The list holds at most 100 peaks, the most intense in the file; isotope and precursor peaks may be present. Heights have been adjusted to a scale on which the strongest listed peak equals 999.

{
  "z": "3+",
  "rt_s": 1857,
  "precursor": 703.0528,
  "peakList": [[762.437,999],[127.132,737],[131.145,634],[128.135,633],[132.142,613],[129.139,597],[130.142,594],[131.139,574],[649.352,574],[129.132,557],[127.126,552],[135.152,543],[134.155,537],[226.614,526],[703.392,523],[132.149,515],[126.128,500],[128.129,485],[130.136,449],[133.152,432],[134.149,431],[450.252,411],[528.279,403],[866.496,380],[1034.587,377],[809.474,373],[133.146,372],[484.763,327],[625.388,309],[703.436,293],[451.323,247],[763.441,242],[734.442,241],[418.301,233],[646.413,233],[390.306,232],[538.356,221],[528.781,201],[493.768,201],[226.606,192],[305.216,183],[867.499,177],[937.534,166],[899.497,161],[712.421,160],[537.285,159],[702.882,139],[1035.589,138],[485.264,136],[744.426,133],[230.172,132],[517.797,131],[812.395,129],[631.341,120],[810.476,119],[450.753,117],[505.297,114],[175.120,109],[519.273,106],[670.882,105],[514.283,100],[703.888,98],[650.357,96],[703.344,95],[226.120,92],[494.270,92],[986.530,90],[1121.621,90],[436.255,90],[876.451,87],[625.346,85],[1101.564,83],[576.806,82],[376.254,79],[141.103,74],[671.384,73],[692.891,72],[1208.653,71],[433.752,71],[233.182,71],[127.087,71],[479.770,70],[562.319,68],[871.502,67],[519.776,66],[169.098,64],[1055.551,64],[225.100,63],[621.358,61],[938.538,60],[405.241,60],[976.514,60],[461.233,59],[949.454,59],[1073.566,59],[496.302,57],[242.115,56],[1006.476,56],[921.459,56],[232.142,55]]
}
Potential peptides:
- [+304.2071]-AEGSLHSSPAGPSSSK[+304.2071], 99%
Calculated monoisotopic mass: 2106.1202 Da
Precursor mass error: +7.7 ppm
Matched intensity: 81%
Protein match: Zinc finger CCCH domain-containing protein 4 (Zc3h4, Q6ZPZ3)
Location: 910-925
Species: Mus musculus
Observed mass: 2106.137 Da
Order not shown by the fragments: none
Peak annotations: 451.323: y(1), 538.356: y(2), 625.388: y(3), 712.421: y(4), 809.474: y(5), 405.241: y(5) 2+, 866.496: y(6), 433.752: y(6) 2+, 937.534: y(7), 1034.587: y(8), 517.797: y(8) 2+, 1121.621: y(9), 1208.653: y(10), 376.254: b(1), 505.297: b(2), 562.319: b(3), 649.352: b(4), 762.437: b(5), 899.497: b(6), 450.252: b(6) 2+, 986.530: b(7), 493.768: b(7) 2+, 1073.566: b(8), 537.285: b(8) 2+, 631.341: b(4)-H2O, 744.426: b(5)-H2O, 484.763: b(7)-H2O 2+, 1055.551: b(8)-H2O, 528.279: b(8)-H2O 2+, 576.806: b(9)-H2O 2+, 621.358: a(4), 734.442: a(5), 871.502: a(6), 141.103: internal-PA-CO, 169.098: internal-PA, 225.100: internal-HS, 226.120: internal-PAG, 242.115: internal-GPS, 305.216: intact tag, 126.128: tag reporter, 127.126: tag reporter, 127.132: tag reporter, 128.129: tag reporter, 128.135: tag reporter, 129.132: tag reporter, 129.139: tag reporter, 130.136: tag reporter, 130.142: tag reporter, 131.139: tag reporter, 131.145: tag reporter, 132.142: tag reporter, 132.149: tag reporter, 133.146: tag reporter, 133.152: tag reporter, 134.149: tag reporter, 134.155: tag reporter, 135.152: tag reporter, 450.753: b(6) 2+ isotope, 485.264: b(7)-H2O 2+ isotope, 494.270: b(7) 2+ isotope, 528.781: b(8)-H2O 2+ isotope, 650.357: b(4) isotope, 763.441: b(5) isotope, 810.476: y(5) isotope, 867.499: y(6) isotope, 938.538: y(7) isotope, 1035.589: y(8) isotope

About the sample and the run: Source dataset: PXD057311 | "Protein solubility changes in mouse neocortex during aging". Species: Mus musculus. Neocortex tissue fractions run on short gels, in-gel trypsin digestion, TMT 18-plex labelling, pooling, basic pH reverse phase fractionation, nano C18 LC-MS/MS (90 min gradient) in data-dependent HCD mode on an Orbitrap. Experimental condition: run type: fraction series; material: neocortex; fraction: basic pH fraction 64. Digestion was done with trypsin. MS/MS on Orbitrap Exploris 480, fragmentation by HCD.